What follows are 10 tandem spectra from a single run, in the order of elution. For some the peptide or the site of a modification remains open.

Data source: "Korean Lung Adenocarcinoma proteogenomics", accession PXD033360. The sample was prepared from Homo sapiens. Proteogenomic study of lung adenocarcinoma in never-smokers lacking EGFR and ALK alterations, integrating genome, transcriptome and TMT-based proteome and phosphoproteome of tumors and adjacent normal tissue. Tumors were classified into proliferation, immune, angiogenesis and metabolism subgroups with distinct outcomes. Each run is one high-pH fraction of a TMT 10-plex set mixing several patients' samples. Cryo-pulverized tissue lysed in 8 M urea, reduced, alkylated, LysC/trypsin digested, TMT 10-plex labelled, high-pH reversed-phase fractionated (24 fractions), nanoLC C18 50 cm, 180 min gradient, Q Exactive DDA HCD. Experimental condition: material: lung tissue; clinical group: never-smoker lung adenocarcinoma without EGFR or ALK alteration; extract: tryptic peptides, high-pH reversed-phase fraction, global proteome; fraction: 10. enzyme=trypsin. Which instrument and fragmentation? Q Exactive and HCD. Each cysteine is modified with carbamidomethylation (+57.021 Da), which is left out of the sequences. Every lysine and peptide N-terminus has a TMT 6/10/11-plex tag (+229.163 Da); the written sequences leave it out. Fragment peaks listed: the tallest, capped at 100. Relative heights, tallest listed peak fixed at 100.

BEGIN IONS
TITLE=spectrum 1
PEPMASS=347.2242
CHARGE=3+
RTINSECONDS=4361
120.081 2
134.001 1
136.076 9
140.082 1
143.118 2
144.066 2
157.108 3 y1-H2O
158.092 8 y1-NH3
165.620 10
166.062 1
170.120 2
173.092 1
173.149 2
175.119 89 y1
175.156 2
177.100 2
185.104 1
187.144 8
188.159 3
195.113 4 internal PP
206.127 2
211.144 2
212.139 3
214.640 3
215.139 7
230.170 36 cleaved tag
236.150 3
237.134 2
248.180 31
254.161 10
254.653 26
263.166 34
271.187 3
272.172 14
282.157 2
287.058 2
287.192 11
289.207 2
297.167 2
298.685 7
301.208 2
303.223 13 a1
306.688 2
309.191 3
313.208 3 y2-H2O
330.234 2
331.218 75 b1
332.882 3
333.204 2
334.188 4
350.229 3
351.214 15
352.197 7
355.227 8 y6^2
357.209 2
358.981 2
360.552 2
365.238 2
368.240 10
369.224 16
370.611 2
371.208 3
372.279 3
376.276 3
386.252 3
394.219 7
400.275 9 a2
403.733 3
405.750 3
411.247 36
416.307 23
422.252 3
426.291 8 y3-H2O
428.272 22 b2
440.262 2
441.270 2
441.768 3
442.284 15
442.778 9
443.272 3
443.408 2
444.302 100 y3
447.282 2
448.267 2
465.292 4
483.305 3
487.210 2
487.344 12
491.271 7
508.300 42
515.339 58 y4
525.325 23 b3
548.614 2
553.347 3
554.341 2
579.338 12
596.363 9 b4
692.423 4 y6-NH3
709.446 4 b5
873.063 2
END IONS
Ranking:
1. TPPAIRR: leaning, 80%
Measured neutral mass: 1038.651 Da

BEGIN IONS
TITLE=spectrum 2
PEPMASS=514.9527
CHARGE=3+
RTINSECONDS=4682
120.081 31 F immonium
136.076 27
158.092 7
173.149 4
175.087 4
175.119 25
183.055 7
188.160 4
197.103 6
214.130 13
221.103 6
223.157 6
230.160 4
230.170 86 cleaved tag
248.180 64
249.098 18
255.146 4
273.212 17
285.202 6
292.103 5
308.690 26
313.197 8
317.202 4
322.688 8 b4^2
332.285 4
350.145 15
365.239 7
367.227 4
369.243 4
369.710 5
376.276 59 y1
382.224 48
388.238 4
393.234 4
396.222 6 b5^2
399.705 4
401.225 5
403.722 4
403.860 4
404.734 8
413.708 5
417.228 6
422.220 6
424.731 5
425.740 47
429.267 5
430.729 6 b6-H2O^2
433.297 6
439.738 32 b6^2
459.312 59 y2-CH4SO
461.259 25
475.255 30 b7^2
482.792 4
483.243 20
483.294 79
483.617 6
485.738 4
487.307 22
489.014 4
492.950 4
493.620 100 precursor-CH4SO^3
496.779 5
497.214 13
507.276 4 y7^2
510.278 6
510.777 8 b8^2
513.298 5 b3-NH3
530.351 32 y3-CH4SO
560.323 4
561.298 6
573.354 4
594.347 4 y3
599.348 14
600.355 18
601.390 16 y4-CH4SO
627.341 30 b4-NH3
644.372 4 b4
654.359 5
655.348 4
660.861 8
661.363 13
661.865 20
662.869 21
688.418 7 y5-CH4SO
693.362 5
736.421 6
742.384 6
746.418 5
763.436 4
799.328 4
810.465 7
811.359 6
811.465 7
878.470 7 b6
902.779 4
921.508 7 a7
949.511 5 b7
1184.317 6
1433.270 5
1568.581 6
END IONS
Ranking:
1. RSGNFSAAM[Oxidation]K: confident, 98%
Calculated monoisotopic mass: 1541.8390 Da
Organism: Homo sapiens
Measured neutral mass: 1541.836 Da

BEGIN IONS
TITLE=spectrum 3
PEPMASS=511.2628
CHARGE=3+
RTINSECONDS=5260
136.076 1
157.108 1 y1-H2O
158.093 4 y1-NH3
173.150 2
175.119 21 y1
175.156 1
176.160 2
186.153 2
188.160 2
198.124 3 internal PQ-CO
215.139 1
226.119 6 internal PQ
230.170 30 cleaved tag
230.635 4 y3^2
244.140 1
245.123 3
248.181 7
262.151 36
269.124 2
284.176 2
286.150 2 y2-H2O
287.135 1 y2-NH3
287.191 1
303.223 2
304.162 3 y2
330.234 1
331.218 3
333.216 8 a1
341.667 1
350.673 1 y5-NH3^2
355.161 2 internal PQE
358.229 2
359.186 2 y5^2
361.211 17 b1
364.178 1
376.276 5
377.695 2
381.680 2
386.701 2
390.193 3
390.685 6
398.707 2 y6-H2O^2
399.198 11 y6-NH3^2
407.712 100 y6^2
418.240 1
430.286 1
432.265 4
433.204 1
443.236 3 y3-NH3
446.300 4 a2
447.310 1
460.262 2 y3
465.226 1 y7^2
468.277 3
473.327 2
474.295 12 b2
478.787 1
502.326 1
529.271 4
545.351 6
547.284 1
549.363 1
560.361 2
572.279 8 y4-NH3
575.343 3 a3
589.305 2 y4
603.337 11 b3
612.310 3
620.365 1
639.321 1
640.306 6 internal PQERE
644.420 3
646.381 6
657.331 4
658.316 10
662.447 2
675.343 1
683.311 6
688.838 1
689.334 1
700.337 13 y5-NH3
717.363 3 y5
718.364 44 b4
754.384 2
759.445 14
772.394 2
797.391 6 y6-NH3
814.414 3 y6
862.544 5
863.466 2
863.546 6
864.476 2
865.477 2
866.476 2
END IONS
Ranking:
1. MLEDPQERER: confident, 99%
Calculated monoisotopic mass: 1530.7663 Da
Organism: Homo sapiens
Measured neutral mass: 1530.767 Da

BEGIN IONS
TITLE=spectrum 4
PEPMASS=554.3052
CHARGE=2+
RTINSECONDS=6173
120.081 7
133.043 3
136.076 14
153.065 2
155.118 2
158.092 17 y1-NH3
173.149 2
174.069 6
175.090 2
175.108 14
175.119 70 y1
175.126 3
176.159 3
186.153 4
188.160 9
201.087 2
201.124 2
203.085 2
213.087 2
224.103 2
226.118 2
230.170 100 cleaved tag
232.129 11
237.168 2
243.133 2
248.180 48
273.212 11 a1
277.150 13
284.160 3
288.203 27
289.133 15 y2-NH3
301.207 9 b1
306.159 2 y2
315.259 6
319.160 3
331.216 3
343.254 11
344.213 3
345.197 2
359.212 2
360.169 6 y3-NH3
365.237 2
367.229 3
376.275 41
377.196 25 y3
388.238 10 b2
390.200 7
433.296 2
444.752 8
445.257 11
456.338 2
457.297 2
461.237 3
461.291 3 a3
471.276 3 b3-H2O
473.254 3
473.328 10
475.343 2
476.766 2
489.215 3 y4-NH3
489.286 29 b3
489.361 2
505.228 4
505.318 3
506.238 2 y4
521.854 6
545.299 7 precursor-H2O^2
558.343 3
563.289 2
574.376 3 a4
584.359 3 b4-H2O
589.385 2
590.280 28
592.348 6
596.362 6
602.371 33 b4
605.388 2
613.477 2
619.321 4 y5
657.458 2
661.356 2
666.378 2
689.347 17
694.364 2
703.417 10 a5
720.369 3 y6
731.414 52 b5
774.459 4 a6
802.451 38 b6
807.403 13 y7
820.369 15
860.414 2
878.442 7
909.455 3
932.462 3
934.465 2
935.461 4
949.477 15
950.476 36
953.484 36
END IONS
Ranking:
1. ASTLEAMR: confident, 99%
Calculated monoisotopic mass: 1106.5957 Da
Organism: Homo sapiens
Measured neutral mass: 1106.596 Da

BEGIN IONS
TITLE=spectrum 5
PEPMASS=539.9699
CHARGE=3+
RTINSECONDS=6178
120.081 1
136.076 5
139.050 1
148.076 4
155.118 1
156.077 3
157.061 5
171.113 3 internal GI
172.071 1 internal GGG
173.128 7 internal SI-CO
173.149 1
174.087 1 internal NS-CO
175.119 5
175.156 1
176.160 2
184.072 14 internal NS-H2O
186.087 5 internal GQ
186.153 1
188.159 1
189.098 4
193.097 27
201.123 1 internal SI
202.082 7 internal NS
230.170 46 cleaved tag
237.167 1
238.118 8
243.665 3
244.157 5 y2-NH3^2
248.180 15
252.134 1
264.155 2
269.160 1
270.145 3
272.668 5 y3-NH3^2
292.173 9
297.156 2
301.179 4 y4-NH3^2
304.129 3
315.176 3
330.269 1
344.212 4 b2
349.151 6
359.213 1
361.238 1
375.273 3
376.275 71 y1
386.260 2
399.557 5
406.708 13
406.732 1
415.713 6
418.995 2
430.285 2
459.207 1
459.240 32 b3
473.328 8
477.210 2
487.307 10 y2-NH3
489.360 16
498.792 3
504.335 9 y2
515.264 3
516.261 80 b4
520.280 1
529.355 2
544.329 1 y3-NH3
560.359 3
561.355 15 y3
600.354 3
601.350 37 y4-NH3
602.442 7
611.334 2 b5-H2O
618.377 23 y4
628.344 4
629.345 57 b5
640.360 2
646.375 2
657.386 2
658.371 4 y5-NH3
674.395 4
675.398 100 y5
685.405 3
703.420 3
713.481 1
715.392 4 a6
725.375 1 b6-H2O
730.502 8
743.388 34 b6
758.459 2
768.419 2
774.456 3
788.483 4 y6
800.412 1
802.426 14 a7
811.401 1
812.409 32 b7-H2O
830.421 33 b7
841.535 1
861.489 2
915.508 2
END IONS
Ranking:
1. GGDGINSIGGGQK: confident, 99%
Calculated monoisotopic mass: 1616.8888 Da
Organism: Homo sapiens
Measured neutral mass: 1616.888 Da

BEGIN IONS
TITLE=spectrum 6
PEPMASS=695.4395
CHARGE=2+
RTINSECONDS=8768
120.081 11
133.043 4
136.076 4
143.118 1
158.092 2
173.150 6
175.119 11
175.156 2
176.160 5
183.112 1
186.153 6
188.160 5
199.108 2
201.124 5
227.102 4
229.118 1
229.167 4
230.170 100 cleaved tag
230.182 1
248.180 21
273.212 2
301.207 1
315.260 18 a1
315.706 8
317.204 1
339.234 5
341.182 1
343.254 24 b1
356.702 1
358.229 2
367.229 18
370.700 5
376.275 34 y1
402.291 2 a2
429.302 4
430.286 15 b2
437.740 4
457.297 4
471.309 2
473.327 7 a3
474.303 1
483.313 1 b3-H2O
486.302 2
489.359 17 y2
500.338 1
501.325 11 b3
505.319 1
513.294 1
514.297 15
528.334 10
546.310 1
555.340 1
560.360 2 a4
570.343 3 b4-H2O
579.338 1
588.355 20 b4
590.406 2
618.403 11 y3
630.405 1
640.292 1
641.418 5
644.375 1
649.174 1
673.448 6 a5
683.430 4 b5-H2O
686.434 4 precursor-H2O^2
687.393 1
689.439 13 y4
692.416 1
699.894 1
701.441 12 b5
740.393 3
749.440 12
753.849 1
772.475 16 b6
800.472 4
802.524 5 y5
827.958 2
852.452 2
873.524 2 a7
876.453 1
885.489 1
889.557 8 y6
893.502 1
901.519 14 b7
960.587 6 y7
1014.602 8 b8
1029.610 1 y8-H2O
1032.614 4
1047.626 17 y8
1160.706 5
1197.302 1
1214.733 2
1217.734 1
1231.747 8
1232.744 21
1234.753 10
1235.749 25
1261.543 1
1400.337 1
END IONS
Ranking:
1. ISASLAELK: confident, 99%
Calculated monoisotopic mass: 1388.8645 Da
Organism: Homo sapiens
Measured neutral mass: 1388.864 Da

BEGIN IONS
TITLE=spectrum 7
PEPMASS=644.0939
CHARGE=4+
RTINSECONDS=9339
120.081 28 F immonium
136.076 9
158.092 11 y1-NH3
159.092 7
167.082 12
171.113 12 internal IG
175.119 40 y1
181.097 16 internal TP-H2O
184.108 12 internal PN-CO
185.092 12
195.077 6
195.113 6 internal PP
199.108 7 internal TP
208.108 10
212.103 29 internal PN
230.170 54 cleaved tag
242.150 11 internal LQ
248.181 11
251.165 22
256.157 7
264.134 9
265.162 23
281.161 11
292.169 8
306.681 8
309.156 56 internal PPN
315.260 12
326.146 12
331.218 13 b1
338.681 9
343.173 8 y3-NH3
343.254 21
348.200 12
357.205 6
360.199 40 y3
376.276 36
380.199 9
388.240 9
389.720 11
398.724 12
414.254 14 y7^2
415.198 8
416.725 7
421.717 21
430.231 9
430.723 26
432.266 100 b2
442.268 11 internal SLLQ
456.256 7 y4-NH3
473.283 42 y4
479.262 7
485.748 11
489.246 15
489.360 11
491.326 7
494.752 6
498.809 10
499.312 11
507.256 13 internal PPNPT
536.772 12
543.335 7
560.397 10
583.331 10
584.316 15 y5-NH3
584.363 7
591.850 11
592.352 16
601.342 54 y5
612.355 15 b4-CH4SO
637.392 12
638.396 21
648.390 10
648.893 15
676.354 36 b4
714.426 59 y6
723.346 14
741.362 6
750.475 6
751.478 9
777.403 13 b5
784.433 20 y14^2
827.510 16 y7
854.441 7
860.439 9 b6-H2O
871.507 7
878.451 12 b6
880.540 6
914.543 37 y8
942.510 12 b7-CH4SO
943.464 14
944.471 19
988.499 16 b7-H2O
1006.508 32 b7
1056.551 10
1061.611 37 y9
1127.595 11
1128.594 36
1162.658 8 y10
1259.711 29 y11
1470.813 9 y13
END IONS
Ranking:
1. TTPM[Oxidation]TTQPPNPTFSLLQIGQR: confident, 99%
Calculated monoisotopic mass: 2572.3522 Da
Organism: Homo sapiens
Measured neutral mass: 2572.346 Da

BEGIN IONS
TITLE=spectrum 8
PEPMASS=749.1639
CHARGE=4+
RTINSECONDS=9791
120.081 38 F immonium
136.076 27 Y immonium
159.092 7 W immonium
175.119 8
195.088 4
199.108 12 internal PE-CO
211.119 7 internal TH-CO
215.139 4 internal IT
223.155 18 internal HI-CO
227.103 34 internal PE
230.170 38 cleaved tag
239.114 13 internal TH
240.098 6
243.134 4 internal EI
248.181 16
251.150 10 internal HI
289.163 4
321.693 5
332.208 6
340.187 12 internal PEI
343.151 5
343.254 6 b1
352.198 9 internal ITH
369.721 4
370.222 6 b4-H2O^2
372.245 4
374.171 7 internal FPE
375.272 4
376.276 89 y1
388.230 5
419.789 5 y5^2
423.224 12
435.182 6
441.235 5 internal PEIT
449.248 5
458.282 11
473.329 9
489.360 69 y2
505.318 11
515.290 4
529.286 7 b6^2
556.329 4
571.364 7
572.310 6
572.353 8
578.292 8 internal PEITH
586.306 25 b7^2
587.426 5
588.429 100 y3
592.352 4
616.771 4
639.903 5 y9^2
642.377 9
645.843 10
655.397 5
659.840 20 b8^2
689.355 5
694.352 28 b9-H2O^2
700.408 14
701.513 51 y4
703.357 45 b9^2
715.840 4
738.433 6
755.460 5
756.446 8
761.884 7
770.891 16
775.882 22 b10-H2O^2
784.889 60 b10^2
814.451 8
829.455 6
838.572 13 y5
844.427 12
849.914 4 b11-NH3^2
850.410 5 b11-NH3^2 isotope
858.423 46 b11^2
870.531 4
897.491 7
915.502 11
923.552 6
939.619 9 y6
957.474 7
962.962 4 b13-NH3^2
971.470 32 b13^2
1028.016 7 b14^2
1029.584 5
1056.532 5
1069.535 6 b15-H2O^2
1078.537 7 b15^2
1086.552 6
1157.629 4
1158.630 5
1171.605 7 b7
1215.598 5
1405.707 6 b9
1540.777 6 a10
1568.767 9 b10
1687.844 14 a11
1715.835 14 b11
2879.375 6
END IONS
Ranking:
1. IREEWNNFSYFPEITHIVIK: confident, 99%
Calculated monoisotopic mass: 2992.6217 Da
Organism: Homo sapiens
Measured neutral mass: 2992.626 Da

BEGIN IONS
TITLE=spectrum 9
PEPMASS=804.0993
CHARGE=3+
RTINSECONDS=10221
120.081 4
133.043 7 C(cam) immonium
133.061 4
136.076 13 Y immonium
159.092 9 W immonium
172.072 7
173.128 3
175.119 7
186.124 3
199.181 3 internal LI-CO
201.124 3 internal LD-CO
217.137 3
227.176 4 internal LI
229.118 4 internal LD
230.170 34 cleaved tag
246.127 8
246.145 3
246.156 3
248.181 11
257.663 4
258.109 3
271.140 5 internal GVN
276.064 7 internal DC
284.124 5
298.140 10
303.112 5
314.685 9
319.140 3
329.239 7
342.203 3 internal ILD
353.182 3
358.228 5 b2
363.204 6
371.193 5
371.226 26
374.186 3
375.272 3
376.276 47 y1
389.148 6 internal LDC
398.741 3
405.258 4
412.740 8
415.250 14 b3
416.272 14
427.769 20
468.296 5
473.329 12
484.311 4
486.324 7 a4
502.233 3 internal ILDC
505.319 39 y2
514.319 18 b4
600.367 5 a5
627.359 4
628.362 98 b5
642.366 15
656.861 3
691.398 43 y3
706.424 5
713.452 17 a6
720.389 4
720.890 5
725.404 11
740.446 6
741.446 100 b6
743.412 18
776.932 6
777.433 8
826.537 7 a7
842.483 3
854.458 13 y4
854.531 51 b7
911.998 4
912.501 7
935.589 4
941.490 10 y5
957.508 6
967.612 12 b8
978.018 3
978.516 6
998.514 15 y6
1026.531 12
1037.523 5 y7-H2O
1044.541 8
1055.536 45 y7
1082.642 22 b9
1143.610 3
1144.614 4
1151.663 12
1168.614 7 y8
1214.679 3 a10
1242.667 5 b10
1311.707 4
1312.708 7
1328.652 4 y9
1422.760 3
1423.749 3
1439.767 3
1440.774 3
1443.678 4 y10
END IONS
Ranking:
1. GAGVNLILDCIGGSYWEK: confident, 99%
Calculated monoisotopic mass: 2409.2768 Da
Organism: Homo sapiens
Measured neutral mass: 2409.276 Da

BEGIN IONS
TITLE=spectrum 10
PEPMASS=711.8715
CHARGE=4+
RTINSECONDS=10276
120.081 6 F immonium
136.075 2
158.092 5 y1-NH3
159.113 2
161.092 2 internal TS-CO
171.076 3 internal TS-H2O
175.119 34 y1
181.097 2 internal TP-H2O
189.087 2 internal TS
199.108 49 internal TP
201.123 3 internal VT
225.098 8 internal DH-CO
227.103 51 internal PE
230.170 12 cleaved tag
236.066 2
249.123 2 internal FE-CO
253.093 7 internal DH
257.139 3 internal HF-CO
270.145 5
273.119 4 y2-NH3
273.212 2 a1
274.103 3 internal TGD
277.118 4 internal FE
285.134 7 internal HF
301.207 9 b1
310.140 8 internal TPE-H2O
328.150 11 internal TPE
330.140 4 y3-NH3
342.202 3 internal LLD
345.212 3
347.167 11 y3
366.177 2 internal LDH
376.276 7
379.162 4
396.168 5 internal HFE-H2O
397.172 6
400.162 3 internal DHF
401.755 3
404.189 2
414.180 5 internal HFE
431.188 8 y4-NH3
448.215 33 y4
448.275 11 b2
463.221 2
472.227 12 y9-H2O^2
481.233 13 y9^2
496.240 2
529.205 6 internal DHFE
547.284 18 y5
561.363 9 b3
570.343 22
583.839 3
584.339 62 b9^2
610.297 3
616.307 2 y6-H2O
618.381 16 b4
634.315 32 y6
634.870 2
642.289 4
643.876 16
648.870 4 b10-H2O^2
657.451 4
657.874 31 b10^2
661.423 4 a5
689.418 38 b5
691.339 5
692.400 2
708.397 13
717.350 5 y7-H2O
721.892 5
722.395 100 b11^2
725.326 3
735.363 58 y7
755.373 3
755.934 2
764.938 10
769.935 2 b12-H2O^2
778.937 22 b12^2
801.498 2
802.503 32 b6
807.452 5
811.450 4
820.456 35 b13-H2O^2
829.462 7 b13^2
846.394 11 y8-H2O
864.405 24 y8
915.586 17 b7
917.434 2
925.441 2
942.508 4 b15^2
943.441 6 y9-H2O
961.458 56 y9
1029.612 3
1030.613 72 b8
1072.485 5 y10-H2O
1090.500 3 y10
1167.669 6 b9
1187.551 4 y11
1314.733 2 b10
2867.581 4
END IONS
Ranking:
1. AFLGALLDHFEITPEPETSVTGDR: confident, 99%
Calculated monoisotopic mass: 2843.4544 Da
Organism: Homo sapiens
Measured neutral mass: 2843.457 Da